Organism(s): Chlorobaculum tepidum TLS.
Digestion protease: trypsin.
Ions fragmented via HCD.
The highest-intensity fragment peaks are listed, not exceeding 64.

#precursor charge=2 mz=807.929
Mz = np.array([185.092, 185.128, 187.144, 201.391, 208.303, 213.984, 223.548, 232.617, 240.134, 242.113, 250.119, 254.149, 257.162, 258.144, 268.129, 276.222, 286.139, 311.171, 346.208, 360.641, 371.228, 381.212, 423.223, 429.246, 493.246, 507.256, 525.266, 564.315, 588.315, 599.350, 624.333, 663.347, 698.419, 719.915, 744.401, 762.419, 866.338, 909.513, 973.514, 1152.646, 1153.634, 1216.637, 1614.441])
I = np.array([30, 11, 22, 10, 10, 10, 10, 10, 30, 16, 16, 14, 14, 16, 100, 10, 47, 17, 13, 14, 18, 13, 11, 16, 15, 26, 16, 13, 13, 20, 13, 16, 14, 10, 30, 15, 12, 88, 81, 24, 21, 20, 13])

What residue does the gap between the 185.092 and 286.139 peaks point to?
Difference 101.047, in line with threonine (T) (residue mass 101.048).

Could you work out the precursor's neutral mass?
It is 1613.843 Da, since (m/z − 1.00728) × 2 gives that value.

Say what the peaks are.
mz,ion
185.09,b2
257.16,y2-H2O
258.14,a3
268.13,b3-H2O
286.14,b3
311.17,VPN internal
346.21,y3
381.21,b4-H2O
429.25,y4-CH4SO
493.25,y4
525.27,b6-H2O
599.35,y6-CH4SO
624.33,b7-H2O
663.35,y6
698.42,y7-CH4SO
762.42,y7
909.51,y9-CH4SO
973.51,y9
1216.64,y12

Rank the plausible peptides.
PSTIGSVPNVGLM[Oxidation]AQK
Confidence: 99%